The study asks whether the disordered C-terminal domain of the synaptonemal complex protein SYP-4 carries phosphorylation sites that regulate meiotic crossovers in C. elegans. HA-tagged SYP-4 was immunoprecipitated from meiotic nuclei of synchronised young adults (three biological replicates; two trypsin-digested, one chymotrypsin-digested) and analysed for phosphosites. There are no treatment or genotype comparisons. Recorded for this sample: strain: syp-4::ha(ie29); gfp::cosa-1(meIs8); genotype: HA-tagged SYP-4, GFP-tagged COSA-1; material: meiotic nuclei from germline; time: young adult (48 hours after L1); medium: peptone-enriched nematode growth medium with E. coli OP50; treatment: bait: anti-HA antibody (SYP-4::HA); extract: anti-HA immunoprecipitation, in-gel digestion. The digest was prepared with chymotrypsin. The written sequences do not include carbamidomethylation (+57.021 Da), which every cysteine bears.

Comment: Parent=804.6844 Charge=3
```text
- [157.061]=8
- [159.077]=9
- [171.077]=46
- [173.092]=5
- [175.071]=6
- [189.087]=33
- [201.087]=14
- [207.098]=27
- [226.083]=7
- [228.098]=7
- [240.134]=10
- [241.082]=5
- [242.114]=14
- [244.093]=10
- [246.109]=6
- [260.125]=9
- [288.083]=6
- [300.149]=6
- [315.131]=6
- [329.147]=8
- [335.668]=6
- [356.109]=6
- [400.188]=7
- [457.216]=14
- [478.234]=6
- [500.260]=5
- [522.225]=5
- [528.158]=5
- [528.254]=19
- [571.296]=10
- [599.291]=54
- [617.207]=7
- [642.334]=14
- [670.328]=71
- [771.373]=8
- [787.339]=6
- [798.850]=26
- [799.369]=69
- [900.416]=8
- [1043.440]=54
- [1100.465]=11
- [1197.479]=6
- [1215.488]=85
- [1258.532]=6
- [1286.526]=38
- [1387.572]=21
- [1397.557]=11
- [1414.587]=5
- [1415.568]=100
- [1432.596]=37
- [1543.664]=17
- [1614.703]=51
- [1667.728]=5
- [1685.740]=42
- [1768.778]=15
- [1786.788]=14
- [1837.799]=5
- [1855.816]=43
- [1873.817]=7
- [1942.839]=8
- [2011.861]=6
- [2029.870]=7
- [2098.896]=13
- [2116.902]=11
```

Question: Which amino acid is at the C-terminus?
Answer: That is threonine (T).

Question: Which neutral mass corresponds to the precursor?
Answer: In daltons, 2411.031, from (m/z − 1.00728) × 3.

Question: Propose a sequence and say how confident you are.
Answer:
  GRGGEAAAEEDGDAEKAATSSSSAST [99%]

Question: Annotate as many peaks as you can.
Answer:
1415.57  b15
1215.49  b13
670.33  b8
799.37  b9
1043.44  b11
599.29  b7
1614.70  b17
1855.82  b20-H2O
1685.74  b18
1286.53  b14
189.09  y2-H2O
207.10  y2
798.85  b17-H2O 2+
1387.57  a15
528.25  b6
1543.66  b16
1768.78  b19-H2O
1786.79  b19
642.33  a8
201.09  internal EA
457.22  b5
1100.47  b12
2116.90  b23-H2O
1397.56  b15-H2O
244.09  internal GGE
571.30  a7
159.08  internal SA
260.13  y3-H2O
771.37  a9
1942.84  b21-H2O
329.15  internal GEAA
157.06  internal SS-H2O
2029.87  b22-H2O
228.10  internal SSA-H2O
400.19  b9 2+
1873.82  b20
226.08  internal GGE-H2O
288.08  internal DGD
1197.48  b13-H2O
315.13  internal GGEA
335.67  b8 2+
300.15  b7 2+
175.07  internal SS
246.11  internal SSA
1258.53  a14
1667.73  b18-H2O
522.23  b11 2+
173.09  internal AT
500.26  a6

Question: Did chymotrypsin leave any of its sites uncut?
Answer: Zero.

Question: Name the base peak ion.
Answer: Assignment for m/z 1415.568: b15, i.e. the first 15 residues (GRGGEAAAEEDGDAE), charge 1+.

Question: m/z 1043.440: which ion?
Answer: m/z 1043.440 = b11; the first 11 residues (GRGGEAAAEED), charge 1+.

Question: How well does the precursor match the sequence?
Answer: The computed m/z is 804.6846; the error is therefore -0.3 ppm.